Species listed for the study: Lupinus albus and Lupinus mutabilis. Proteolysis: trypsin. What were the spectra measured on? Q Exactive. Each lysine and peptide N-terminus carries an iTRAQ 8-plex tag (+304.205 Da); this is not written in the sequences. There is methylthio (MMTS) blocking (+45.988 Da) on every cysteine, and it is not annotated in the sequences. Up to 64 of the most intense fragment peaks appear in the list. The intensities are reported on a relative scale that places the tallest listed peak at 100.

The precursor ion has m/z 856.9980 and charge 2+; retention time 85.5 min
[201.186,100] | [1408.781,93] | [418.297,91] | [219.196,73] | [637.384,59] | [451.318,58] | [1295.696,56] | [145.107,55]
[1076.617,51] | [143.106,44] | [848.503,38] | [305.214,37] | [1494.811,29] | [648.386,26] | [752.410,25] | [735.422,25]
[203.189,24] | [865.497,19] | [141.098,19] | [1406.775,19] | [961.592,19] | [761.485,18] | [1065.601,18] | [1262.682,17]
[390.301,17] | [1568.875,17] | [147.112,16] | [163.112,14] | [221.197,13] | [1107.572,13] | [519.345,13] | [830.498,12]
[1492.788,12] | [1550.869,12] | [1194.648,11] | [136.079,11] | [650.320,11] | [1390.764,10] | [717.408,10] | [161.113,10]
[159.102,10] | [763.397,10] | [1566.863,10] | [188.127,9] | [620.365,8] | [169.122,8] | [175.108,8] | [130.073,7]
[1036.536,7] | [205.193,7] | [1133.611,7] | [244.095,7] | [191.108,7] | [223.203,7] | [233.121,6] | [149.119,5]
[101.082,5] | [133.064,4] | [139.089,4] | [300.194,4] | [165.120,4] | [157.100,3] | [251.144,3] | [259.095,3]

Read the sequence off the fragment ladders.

A neutral mass of 1711.981 Da follows from the precursor at m/z 856.9980 with charge 2+.

From a start of water plus a proton (19.018), the y ions read from the C-terminal end:
y1 451.318: +432.300 = K(+304.21)
y 637.384: +186.066 = a gap, perhaps W, or A + D, or E + G
y 752.410: +115.026 = D
y 865.497: +113.087 = L/I
y 1065.601: +200.104 = a gap, perhaps L/I + S, or T + V
y 1194.648: +129.047 = E
y 1295.696: +101.048 = T
The whole peptide (MH+) lies 417.29 above the last y ion, matching L/I with the terminal +304.21

b series read N-terminus first; origin at a proton (1.007):
b1 418.297: +417.290 = L/I with the terminal +304.21
b2 519.345: +101.048 = T
b3 648.386: +129.041 = E
b4 735.422: +87.036 = S
b5 848.503: +113.081 = L/I
b6 961.592: +113.089 = L/I
b7 1076.617: +115.025 = D
b 1262.682: +186.065 = a gap, perhaps W, or A + D, or E + G
Final b -> MH+ less water: 432.30 = K(+304.21)

Sequence with mass gaps: LTESLLD[gap 186.065]K. Any L could be I.

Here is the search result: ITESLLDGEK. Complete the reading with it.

Gap 186.065 -> GE (186.064)
Total: 1711.982 Da calculated, 1711.981 Da from the precursor.

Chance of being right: 99%
Peak assignments:
451.32	y1
637.38	y3
752.41	y4
865.50	y5
1065.60	y7
1194.65	y8
1295.70	y9
418.30	b1
519.35	b2
648.39	b3
735.42	b4
848.50	b5
961.59	b6
1076.62	b7
1262.68	b9
717.41	b4-H2O
830.50	b5-H2O
390.30	a1
305.21	whole tag